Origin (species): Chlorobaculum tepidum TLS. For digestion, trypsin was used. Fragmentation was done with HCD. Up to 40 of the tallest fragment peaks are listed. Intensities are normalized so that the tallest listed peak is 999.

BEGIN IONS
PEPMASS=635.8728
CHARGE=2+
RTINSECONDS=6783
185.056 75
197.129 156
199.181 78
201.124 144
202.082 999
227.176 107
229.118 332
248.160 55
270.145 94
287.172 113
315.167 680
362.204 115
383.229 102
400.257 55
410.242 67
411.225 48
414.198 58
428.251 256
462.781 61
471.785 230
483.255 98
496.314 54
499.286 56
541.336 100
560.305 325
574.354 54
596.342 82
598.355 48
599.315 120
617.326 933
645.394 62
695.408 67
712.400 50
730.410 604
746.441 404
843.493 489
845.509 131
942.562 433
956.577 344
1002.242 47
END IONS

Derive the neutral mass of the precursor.
The calculation (m/z − 1.00728) × 2 returns 1269.731 Da.

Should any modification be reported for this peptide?
None.

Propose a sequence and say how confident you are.
1. SNILLIGPTGTGK (99%)

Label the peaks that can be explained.
185.056 = b2-NH3 | 199.181 = internal IL-CO | 202.082 = b2 | 227.176 = internal IL | 287.172 = a3 | 315.167 = b3 | 362.204 = y4 | 400.257 = a4 | 410.242 = b4-H2O | 411.225 = b4-NH3 | 414.198 = internal PTGTG | 428.251 = b4 | 541.336 = b5 | 560.305 = y6 | 599.315 = y7-H2O | 617.326 = y7 | 712.400 = y8-H2O | 730.410 = y8 | 843.493 = y9 | 956.577 = y10
Probable second peptide in the scan: LDVPVTANIVTK/2 at m/z 635.37, with 229.118 = b2 | 248.160 = y2 | 574.354 = y5 | 645.394 = y6 | 746.441 = y7 | 845.509 = y8 | 942.562 = y9